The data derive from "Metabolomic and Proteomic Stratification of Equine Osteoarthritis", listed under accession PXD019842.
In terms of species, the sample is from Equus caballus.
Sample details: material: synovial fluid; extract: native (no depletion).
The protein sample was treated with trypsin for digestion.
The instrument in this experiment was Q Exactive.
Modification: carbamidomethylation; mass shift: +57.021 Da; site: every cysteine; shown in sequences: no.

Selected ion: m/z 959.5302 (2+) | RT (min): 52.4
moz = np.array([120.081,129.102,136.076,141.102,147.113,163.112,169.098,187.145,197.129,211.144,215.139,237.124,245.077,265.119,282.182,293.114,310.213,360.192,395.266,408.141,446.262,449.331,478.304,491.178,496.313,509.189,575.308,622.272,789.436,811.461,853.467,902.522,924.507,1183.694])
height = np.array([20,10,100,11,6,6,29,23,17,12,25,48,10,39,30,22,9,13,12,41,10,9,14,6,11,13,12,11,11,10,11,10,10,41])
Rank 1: ITYEDLPAIITIEDAIK - confident, 99%
Formula: C88H144N18O29
Mass error: +5.8 ppm
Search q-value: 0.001
Observed mass: 1917.046 Da
Stretches of unproven order: I1-T2, Y3-D5, P7-I9, T11-I12, D14-I16
Annotated peaks:
y1-18	129.102
imm(Y)	136.076
int. PA-28	141.102
y1	147.113
int. PA	169.098
a2	187.145
b2-18	197.129
int. LP	211.144
b2	215.139
int. TY-28	237.124
int. ED	245.077
int. TY	265.119
int. LPA	282.182
int. YE	293.114
b3-18	360.192
int. LPAI	395.266
int. YED	408.141
y4	446.262
int. PAIIT	496.313
int. TYED	509.189
y5	575.308
b5	622.272
y7	789.436
y8	902.522
y11	1183.694